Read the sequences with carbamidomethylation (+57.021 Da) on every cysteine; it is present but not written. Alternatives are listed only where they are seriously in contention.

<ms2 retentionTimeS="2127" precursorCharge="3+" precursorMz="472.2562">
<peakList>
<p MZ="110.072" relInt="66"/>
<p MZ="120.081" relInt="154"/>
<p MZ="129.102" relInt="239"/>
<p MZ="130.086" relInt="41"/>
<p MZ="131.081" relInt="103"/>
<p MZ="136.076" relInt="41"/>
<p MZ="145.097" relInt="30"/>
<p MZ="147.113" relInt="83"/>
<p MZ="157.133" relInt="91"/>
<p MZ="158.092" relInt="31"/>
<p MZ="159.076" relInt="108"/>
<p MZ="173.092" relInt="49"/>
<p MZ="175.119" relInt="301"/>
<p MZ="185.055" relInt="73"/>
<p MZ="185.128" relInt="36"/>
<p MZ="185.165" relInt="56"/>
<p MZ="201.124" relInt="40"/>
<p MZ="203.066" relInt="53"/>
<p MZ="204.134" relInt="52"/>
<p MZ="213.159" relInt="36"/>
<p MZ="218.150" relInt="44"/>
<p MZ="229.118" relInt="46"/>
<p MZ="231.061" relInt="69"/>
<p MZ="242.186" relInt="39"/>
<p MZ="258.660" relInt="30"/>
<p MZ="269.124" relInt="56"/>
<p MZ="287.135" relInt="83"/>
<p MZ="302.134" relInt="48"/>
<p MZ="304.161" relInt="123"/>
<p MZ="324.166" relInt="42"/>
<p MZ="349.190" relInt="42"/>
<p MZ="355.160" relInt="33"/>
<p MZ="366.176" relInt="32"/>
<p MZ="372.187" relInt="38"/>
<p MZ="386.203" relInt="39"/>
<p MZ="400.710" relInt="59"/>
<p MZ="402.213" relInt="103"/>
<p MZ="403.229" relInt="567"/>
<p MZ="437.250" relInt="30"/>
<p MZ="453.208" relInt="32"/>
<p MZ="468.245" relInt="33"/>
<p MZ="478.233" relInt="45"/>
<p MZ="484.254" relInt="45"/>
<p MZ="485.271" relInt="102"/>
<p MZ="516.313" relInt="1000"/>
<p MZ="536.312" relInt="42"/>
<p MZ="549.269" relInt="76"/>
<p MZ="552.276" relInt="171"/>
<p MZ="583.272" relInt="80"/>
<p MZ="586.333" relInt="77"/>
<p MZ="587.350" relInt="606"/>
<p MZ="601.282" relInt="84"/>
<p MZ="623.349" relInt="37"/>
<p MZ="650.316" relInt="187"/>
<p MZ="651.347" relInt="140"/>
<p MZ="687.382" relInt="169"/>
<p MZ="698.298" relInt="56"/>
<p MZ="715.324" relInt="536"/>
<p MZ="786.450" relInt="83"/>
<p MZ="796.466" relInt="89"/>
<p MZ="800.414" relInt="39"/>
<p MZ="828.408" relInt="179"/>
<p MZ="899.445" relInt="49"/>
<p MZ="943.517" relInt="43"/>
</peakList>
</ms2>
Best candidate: DDLKENIAIVER (99%)
Chemical formula: C60H103N17O22
Cleavages seen: 10 of 11
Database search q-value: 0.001
Specificity: one end was not made by the enzyme
Ion assignments: y(1) (175.119), y(2) (304.161), y(3) (403.229), y(4) (516.313), y(4)^2 (258.660), y(5) (587.350), y(8) (943.517), y(9)^2 (536.312), b(2) (231.061), b(5) (601.282), b(6) (715.324), b(7) (828.408), b(8) (899.445), y(1)-NH3 (158.092), y(2)-NH3 (287.135), y(3)-NH3 (386.203), y(7)-H2O (796.466), b(5)-H2O (583.272), b(6)-NH3 (698.298), a(2) (203.066), a(7) (800.414), internal-IA-CO (157.133), internal-IA (185.128), internal-IV-CO (185.165), internal-DL-CO (201.124), internal-IV (213.159), internal-DL (229.118), internal-LK (242.186), internal-KEN (372.187), internal-LKEN (485.271)

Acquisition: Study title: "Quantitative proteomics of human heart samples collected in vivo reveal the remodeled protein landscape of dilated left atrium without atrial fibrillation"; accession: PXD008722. Species: Homo sapiens. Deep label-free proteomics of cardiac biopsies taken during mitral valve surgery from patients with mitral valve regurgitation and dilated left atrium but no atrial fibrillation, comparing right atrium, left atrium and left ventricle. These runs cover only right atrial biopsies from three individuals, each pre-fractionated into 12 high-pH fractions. Sample conditions: material: right atrium biopsy; clinical group: mitral valve regurgitation; fraction: 4. Digestion enzyme: trypsin. The instrument was Q Exactive, and the fragmentation method was HCD.